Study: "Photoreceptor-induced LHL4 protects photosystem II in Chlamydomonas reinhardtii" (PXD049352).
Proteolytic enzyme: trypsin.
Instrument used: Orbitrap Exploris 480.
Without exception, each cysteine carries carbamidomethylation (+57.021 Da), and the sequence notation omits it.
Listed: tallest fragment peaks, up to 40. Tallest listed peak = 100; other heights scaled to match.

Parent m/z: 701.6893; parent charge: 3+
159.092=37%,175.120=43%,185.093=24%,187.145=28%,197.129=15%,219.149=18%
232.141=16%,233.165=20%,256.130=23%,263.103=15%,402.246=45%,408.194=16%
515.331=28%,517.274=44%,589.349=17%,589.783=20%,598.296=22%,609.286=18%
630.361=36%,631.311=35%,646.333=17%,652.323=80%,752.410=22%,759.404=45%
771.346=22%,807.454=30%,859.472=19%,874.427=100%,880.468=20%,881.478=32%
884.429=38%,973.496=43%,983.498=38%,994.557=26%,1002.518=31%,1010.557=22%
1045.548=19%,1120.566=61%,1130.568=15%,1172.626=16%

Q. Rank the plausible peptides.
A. AKENAPCLVFVDEIDAVGR
Chance of being right: 99%

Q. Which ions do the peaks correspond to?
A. [(175.120, "y1+"), (232.141, "y2+"), (402.246, "y4+"), (517.274, "y5+"), (630.361, "y6+"), (759.404, "y7+"), (771.346, "b7+"), (874.427, "y8+"), (884.429, "b8+"), (973.496, "y9+"), (983.498, "b9+"), (1120.566, "y10+"), (1130.568, "b10+")]